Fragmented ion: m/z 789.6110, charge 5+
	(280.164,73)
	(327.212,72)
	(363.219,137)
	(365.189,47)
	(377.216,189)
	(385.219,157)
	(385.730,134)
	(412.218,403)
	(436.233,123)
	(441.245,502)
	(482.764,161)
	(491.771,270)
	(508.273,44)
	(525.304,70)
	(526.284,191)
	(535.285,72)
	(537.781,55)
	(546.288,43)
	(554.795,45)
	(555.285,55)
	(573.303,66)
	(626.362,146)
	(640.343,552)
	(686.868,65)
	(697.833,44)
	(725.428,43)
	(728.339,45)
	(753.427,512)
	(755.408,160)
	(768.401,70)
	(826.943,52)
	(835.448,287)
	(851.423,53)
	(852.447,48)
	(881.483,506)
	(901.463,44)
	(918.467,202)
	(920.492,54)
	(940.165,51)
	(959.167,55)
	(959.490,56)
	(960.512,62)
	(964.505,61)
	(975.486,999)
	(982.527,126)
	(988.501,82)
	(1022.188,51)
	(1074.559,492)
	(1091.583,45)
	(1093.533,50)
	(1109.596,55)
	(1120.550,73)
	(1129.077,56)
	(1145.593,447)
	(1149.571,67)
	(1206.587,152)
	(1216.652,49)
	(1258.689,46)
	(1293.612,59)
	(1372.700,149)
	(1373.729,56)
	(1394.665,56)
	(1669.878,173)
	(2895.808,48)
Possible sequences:
* IGRPSELQTSGGGSDANVIAGHGIPTVNLAVGYEQIHTK (prob. 99%)
Elemental formula: C170H275N51O57 | Intensity explained: 83% | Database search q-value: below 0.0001 | Source protein: Uncharacterized protein YqjE (yqjE, P54542) | Location: 308-346 | Taxon: Bacillus subtilis | Order not shown by the fragments: I1-R3, P4-E6, G12-V18, I19-H22, G23-I24, P25-V27, H37-K39
Assignments: {"y3": 385.219, "y5": 626.362, "y6": 755.408, "y7": 918.467, "y8": 975.486, "y9": 1074.559, "y9^2+": 537.781, "y10": 1145.593, "y10^2+": 573.303, "y11": 1258.689, "y12": 1372.700, "y12^2+": 686.868, "y15": 1669.878, "y15^2+": 835.448, "y17^2+": 920.492, "y21^2+": 1109.596, "y28^3+": 940.165, "y29^3+": 959.167, "y36^3+": 1206.587, "b3": 327.212, "b6": 640.343, "b7": 753.427, "b7^2+": 377.216, "b8": 881.483, "b8^2+": 441.245, "b9": 982.527, "b9^2+": 491.771, "b10^2+": 535.285, "b35^3+": 1149.571, "y15-NH3^2+": 826.943, "b9-H2O": 964.505, "b9-H2O^2+": 482.764, "b10-H2O^2+": 526.284, "b11-H2O^2+": 554.795, "b11-NH3^2+": 555.285, "b24-H2O^2+": 1129.077, "a7": 725.428, "int PTVN": 412.218, "int PTVNL": 525.304}

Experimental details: Organisms in this study: Escherichia coli and Bacillus subtilis subsp. subtilis 6051-HGW. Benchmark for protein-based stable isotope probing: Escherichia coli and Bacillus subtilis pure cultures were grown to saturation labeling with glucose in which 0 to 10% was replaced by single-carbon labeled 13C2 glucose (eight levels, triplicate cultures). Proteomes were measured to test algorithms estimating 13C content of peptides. Experimental condition: strain: ATCC 6051; material: cells; medium: Bacillus minimal medium with glucose; treatment: glucose-2-13C labeling; dose: 0% 13C2 glucose (natural abundance). The sample was digested using trypsin. For these measurements the instrument was Q Exactive Plus and fragmentation was done by HCD.